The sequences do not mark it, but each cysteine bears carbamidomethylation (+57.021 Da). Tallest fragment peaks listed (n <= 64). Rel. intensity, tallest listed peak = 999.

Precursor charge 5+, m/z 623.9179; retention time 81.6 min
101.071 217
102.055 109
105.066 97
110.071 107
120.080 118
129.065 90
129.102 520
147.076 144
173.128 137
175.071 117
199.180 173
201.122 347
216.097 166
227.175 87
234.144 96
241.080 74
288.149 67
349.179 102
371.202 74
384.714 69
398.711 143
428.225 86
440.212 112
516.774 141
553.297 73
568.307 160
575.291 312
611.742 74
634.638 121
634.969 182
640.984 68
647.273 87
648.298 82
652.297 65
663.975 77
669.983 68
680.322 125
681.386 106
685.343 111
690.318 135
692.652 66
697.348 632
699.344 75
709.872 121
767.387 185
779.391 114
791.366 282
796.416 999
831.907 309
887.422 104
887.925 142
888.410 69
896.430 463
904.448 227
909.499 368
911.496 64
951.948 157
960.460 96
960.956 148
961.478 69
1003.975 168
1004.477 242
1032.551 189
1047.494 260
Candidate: DLKPENVLLSSQEEDCLIKITDFGHSK (near certain, 99%)
Mods: only the fixed ones | Calculated mass: 3114.5543 Da | Precursor error: -0.4 ppm | Backbone bonds with an ion: 18 of 26 | Source protein: Serine/threonine-protein kinase Chk2 (CHEK2, O96017) | Observed mass: 3114.553 Da | Residues the ladder does not order: D1-N6, C16-I18, S26-K27
Fragment matches: 101.071: imm. Q | 102.055: imm. E | 110.071: imm. H | 120.080: imm. F | 129.102: y1-H2O | 147.076: internal SS-CO | 175.071: internal SS | 199.180: internal LL-CO | 201.122: a2 | 216.097: internal SQ | 227.175: internal LL | 234.144: y2 | 288.149: y5 2+ | 349.179: b6 2+ | 371.202: y3 | 398.711: b7 2+ | 428.225: y4 | 440.212: internal PENV | 516.774: y9 2+ | 553.297: internal PENVL | 575.291: y5 | 680.322: b6-NH3 | 690.318: y6 | 697.348: b6 | 709.872: y12 2+ | 767.387: y13 2+ | 779.391: b7-NH3 | 791.366: y7 | 796.416: b7 | 831.907: y14 2+ | 887.422: y8-NH3 | 896.430: y15 2+ | 904.448: y8 | 909.499: b8 | 951.948: y16-NH3 2+ | 960.460: y16 2+ | 960.956: y16 2+ isotope | 961.478: b25 3+ | 1003.975: y17 2+ | 1004.477: y17 2+ isotope | 1032.551: y9 | 1047.494: y18 2+

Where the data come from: Sample species: Homo sapiens. Sample details: extract: whole proteome; method: triplex SILAC (light/medium/heavy), basic reversed-phase fractionation, Q Exactive; silac mix: light lenalidomide 1 uM, medium lenalidomide 10 uM, heavy DMSO; fraction: 12. Proteins were cut into peptides with trypsin. Fragmentation: HCD.